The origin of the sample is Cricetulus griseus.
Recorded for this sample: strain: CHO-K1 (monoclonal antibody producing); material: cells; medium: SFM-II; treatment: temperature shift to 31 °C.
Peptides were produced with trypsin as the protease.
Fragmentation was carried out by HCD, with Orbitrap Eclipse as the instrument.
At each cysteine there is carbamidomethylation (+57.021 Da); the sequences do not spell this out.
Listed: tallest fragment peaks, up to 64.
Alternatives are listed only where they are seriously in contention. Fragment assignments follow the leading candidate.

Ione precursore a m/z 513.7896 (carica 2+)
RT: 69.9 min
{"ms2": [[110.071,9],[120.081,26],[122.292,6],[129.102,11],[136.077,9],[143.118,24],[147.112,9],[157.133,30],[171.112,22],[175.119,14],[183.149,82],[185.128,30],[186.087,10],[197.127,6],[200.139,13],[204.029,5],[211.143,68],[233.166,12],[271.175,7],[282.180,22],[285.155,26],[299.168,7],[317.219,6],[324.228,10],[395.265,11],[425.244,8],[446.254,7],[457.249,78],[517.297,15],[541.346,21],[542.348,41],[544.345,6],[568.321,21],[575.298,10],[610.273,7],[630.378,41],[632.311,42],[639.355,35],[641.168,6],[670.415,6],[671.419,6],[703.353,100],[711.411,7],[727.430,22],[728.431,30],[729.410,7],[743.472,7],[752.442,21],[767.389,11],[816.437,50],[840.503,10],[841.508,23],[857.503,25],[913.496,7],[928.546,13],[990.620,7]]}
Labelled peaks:
  175.119 y(1) +R
  575.298 y(5)
  632.311 y(6) +G
  703.353 y(7) +A
  816.437 y(8) +L
  913.496 y(9) +P
  457.249 y(9)++
  211.143 b(2) +LP
  324.228 b(3) +L
  395.265 b(4) +A
  568.321 y(6)-CH4SO
  639.355 y(7)-CH4SO
  752.442 y(8)-CH4SO
  183.149 a(2)
  157.133 internal LA-CO
  185.128 internal LA
  186.087 internal AGG
  282.180 internal PLA
Best candidate: LPLAGGVM[Oxidation]PR
Confidence: 0.99
PTMs: oxidation on M8 | Molecular formula: C45H79N13O12S | Calculated monoisotopic mass: 1025.5692 Da | Cleavages seen: 6 of 9 | From protein: Galectin (Lgals3, A0A8C2MX39) | Residues the ladder does not order: G6-P9
Probably mixed in: VANIIAEVAK, 2+, precursor 514.31. Ions: y(1) 147.112, b(2) 171.112, b(3) 285.155, y(3) 317.219, y(5) 517.297, y(6) 630.378, y(8) 857.503, y(9) 928.546